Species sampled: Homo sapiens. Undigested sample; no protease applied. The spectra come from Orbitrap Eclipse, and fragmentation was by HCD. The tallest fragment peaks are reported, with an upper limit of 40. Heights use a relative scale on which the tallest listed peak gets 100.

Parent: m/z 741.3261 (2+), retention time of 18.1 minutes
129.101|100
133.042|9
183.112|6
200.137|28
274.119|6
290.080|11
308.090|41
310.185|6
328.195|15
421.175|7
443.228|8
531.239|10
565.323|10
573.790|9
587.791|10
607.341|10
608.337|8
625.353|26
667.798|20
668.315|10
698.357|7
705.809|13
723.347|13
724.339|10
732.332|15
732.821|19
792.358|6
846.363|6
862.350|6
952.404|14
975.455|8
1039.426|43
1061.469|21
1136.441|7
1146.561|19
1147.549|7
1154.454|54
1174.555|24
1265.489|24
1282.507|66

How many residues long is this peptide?
It has 12 residues.

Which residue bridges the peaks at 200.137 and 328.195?
A residue mass of 128.059, that of glutamine (Q), matches the observed gap of 128.058.

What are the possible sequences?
{"AKQDSC(+57.02)RSQLC(+57.02)E": "very high, 99%"}

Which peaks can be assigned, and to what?
308.09  y2
421.18  y3
792.36  y6
952.40  y7
1039.43  y8
1154.45  y9
1282.51  y10
705.81  y11++
200.14  b2
328.20  b3
443.23  b4
1061.47  b9
531.24  b9++
1174.56  b10
587.79  b10++
667.80  b11++
290.08  y2-H2O
1136.44  y9-H2O
1265.49  y10-NH3
183.11  b2-NH3
310.19  b3-H2O
1146.56  a10
732.33  precursor-H2O++
732.82  precursor-NH3++
274.12  LC(+57.02) internal
133.04  immonium C(cam)

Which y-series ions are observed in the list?
y2, y3, y6, y7, y8, y9, y10 and y11.

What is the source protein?
Phospholipase A2, membrane associated (PLA2G2A, P14555), residues 98 to 109.